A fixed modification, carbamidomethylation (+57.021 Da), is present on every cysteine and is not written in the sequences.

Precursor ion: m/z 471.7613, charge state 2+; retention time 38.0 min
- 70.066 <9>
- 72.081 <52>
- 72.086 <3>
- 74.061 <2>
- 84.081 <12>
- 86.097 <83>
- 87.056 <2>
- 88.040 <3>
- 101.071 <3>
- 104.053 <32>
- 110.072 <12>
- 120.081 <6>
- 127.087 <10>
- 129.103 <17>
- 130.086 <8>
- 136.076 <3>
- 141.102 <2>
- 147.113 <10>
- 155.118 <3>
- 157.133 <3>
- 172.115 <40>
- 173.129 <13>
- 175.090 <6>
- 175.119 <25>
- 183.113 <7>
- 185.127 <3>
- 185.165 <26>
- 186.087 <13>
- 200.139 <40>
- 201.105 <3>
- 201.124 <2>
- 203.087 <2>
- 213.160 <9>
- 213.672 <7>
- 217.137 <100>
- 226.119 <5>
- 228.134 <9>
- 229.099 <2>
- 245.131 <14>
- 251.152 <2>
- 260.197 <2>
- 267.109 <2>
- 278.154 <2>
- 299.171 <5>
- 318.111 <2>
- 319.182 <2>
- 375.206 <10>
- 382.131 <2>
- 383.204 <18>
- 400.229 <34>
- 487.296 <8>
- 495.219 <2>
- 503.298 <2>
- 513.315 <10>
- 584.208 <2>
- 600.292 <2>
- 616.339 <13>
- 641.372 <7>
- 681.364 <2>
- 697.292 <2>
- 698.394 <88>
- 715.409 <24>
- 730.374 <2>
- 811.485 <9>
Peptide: MIGQIPQR (prob. 98%)
Monoisotopic mass: 941.5117 Da | Matched intensity: 54% | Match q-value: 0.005 | Precursor neutral mass: 941.508 Da | Order not fixed by the main ion series: P6-Q7
Marked peaks:
- 70.066: imm(P)
- 86.097: imm(L/I)
- 101.071: imm(Q)
- 104.053: imm(M)
- 175.119: y1
- 186.087: internal-GQ
- 217.137: a2
- 226.119: internal-PQ
- 245.131: b2
- 299.171: internal-IGQ
- 383.204: y3-NH3
- 400.229: y3
- 513.315: y4
- 641.372: y5
- 681.364: y6-NH3
- 698.394: y6
- 811.485: y7

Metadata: The biological source of the sample is Dreissena polymorpha. The protease here was trypsin. The instrument used was Q Exactive HF.